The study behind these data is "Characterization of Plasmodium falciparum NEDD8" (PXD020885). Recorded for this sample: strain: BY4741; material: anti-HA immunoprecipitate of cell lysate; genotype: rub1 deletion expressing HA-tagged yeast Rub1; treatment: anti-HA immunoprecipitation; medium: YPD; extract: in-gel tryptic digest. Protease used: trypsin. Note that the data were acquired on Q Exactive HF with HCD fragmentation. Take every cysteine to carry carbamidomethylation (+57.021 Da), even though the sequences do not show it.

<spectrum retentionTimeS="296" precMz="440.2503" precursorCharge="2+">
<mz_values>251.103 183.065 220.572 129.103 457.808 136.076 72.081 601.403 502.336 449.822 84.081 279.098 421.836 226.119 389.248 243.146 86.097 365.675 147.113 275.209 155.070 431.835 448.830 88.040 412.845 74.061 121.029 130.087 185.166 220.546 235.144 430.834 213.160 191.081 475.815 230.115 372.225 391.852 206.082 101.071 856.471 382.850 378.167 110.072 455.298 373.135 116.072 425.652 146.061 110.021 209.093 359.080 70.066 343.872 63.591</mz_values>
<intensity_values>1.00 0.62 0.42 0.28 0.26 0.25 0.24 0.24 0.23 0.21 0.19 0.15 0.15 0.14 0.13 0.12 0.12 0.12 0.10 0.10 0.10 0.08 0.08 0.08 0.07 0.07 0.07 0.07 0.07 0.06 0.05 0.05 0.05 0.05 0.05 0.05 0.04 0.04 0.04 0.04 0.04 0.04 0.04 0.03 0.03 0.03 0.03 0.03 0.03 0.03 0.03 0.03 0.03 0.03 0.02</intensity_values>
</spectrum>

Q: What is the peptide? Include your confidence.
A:
1. DYVLNKK 0.99

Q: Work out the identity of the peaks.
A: 147.113 -> y1 | 275.209 -> y2 | 389.248 -> y3 | 502.336 -> y4 | 601.403 -> y5 | 279.098 -> b2 | 378.167 -> b3 | 129.103 -> y1-H2O | 130.087 -> y1-NH3 | 372.225 -> y3-NH3 | 88.040 -> a1 | 251.103 -> a2 | 185.166 -> internal VL-CO | 213.160 -> internal VL | 243.146 -> internal NK | 455.298 -> internal VLNK | 72.081 -> imm V | 84.081 -> imm K-NH3 | 86.097 -> imm L/I | 136.076 -> imm Y

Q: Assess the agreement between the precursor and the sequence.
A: The calculated value is m/z 440.2504, and the resulting error is -0.1 ppm.

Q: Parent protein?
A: Fructose-bisphosphate aldolase (FBA1, P14540), residues 302 to 308.